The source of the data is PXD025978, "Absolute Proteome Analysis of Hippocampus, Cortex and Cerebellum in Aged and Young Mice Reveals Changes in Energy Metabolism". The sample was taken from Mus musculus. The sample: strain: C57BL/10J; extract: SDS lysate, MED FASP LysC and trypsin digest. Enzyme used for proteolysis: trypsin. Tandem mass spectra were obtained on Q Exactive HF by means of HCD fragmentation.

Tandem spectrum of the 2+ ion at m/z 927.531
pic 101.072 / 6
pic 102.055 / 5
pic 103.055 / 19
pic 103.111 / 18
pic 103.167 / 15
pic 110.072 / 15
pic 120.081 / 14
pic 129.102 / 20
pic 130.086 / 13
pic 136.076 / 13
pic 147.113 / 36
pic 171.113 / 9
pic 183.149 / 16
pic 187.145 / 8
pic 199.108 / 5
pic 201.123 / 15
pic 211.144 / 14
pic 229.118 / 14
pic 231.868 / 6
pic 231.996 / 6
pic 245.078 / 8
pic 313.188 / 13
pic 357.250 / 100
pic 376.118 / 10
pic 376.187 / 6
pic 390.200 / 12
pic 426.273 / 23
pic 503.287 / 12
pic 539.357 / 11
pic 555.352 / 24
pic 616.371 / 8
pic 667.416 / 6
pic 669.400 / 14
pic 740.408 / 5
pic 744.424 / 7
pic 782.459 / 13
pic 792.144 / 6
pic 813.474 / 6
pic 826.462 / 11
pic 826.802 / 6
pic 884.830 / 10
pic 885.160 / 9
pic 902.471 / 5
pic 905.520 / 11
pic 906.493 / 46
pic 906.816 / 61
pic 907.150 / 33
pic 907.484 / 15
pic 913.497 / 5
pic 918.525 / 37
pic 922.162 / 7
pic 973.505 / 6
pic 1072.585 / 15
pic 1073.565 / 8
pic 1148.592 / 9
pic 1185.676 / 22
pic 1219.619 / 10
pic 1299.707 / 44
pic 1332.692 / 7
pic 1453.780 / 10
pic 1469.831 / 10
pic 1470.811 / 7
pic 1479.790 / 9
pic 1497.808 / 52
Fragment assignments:
y1 +K	147.113
y3 +PI	357.250
y5 +PT	555.352
y6 +N	669.400
y15²⁺	813.474
b2 +EV	229.118
b3 +F	376.187
b8	902.471
b9 +A	973.505
b10 +V	1072.585
b12 +LN	1299.707
b14 +PT	1497.808
y1-H2O	129.102
y1-NH3	130.086
b14-H2O	1479.790
b14-H2O²⁺	740.408
a1	102.055
a2	201.123
precursor-H2O²⁺	918.525
int AV	171.113
int PI-CO	183.149
int PT	199.108
int PI	211.144
immonium F	120.081
Assignment: EVFAEAVRAVLNPTPIK
Est. probability: 0.95
Competing matches: nothing close
PTMs: none | Molecular formula: C85H140N22O24 | Calculated mass: 1853.0411 Da | Explained intensity: 48% | Backbone bonds with an ion: 9 of 16 | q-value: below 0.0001 | Protein's organism: Mus musculus | Stretches of unproven order: E1-V2, A4-R8, P13-T14, P15-I16